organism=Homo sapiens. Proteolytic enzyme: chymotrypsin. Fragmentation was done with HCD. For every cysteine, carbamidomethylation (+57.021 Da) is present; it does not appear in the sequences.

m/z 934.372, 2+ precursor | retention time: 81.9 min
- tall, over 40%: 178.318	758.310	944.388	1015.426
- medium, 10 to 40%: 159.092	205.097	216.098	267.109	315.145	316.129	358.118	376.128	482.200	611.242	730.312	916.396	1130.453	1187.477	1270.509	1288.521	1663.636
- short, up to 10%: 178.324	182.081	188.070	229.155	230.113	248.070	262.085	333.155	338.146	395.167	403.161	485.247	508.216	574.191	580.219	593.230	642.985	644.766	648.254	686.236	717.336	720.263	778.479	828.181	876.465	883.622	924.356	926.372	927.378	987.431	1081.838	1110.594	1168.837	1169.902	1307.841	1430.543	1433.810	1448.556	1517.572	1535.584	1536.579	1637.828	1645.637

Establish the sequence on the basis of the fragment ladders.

A precursor at m/z 934.372 with charge 2+ means a neutral mass of 1866.729 Da.

y series, reading in from the C-terminus, initial value water plus a proton (19.018):
y1 205.097: +186.079 = W
y2 333.155: +128.058 = Q
y4 580.219: +247.064 = possibly C(+57.02) + S
y? 924.356: +344.137 = residues left unassigned
Last y -> MH+ (whole peptide): 943.38 = residues left unassigned

Reading from the N-terminal end, the b series starts at a proton (1.007):
b2 267.109: +266.102 = possibly E + H
b3 338.146: +71.037 = A
b4 395.167: +57.021 = G
b5 482.200: +87.033 = S
b6 611.242: +129.042 = E
b7 758.310: +147.068 = F
b8 944.388: +186.078 = W
b9 1015.426: +71.038 = A
b10 1130.453: +115.027 = D
b11 1187.477: +57.024 = G
b12 1288.521: +101.044 = T
b13 1448.556: +160.035 = C(+57.02)
b14 1535.584: +87.028 = S
b15 1663.636: +128.052 = Q
Between the last b ion and the whole peptide (MH+ - H2O): 186.09 = W

What the steps support is <266.102>AGSEFWADGTCSQW; they leave the rest open.

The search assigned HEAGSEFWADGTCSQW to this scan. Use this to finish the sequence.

- HE: calculated 266.102, observed 266.102
Calculated mass 1866.727 Da; observed 1866.729 Da.

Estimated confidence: 0.99
Assigned peaks: {"y1": 205.097, "y2": 333.155, "y4": 580.219, "y8": 924.356, "b2": 267.109, "b3": 338.146, "b4": 395.167, "b5": 482.200, "b6": 611.242, "b7": 758.310, "b8": 944.388, "b9": 1015.426, "b9++": 508.216, "b10": 1130.453, "b11": 1187.477, "b12": 1288.521, "b12++": 644.766, "b13": 1448.556, "b14": 1535.584, "b15": 1663.636, "y2-H2O": 315.145, "y2-NH3": 316.129, "y3-NH3": 403.161, "b6-H2O": 593.230, "b8-H2O": 926.372, "b12-H2O": 1270.509, "b13-H2O": 1430.543, "b14-H2O": 1517.572, "b15-H2O": 1645.637, "a7": 730.312, "a8": 916.396, "a9": 987.431, "internal-SQ": 216.098, "internal-CS": 248.070, "internal-TC": 262.085, "internal-CSQ-H2O": 358.118, "internal-CSQ": 376.128, "immonium W": 159.092, "b8-H2O isotope": 927.378, "b14 isotope": 1536.579}